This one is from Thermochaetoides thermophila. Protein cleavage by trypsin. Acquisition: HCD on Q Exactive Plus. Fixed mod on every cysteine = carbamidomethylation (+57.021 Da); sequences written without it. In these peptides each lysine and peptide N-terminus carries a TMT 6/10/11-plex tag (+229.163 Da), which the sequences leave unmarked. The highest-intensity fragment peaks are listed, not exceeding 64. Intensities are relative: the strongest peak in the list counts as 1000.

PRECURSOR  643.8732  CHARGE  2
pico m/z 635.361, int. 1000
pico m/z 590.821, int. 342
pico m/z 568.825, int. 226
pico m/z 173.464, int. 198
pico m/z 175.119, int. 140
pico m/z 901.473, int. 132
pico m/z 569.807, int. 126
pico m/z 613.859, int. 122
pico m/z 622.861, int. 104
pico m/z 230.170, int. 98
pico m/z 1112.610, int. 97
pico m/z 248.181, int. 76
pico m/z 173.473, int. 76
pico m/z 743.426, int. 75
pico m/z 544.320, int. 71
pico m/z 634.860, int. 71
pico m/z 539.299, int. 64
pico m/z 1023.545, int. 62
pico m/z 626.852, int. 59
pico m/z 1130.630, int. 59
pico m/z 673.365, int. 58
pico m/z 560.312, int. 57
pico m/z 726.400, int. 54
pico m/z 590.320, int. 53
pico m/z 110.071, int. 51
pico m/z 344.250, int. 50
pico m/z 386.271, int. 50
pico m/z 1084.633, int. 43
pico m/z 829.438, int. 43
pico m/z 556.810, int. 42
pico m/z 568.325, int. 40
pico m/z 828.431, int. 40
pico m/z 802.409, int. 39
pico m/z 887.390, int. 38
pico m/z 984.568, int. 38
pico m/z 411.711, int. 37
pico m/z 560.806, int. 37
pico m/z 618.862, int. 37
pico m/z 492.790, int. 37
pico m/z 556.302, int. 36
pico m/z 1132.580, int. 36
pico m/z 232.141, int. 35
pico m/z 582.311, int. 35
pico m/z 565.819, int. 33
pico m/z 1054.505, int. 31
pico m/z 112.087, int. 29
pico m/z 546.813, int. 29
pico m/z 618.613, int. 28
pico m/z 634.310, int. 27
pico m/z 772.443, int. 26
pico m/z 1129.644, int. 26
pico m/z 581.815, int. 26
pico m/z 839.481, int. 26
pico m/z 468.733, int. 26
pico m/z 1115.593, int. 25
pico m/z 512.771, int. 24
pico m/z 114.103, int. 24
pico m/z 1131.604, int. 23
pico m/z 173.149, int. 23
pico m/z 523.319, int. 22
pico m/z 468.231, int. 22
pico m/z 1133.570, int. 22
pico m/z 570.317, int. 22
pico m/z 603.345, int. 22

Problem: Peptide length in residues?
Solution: The peptide is 8 residues long.

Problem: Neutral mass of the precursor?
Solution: The expression (m/z − 1.00728) × 2 evaluates to 1285.732 Da.

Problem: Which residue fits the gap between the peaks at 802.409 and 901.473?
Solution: The residue mass of valine (V) is 99.068, which matches the gap of 99.064.

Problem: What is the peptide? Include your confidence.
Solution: RVEELQQR 0.99

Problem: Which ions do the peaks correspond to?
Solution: y1+ 175.119, y4+ 544.320, y5+ 673.365, y6+ 802.409, y7+ 901.473, b1+ 386.271, b4+ 743.426, b6+ 984.568, b6++ 492.790, b7+ 1112.610, b7++ 556.810, b4-NH3+ 726.400, b5-NH3+ 839.481, a7+ 1084.633, precursor-H2O++ 634.860, precursor-NH3++ 635.361, R-NH3 immonium 112.087, tag ion 230.170